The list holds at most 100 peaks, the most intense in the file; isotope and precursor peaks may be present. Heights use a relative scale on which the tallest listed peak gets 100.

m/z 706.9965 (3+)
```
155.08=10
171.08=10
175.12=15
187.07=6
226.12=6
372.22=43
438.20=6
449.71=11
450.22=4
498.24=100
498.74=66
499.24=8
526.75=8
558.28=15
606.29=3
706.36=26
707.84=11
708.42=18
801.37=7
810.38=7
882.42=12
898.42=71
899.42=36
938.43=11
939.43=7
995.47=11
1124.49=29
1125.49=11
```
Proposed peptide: EYLFQAKDEAEM(ox)SSWLR [30%]
Neutral mass: 2117.968 Da
Matched peaks: y1 (175.12) | b8++ (498.24) | b8++ 13C (498.74) | b8++ 13C2 (499.24) | b8 (995.47) | y9 (1124.49) | y9 13C (1125.49)

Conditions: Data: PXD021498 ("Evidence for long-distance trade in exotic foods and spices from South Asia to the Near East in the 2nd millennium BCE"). Organism: Homo sapiens. Recorded for this sample: material: dental calculus; extract: EDTA decalcification, FASP digest. Peptides were produced with trypsin as the protease. MS/MS acquired on Q Exactive.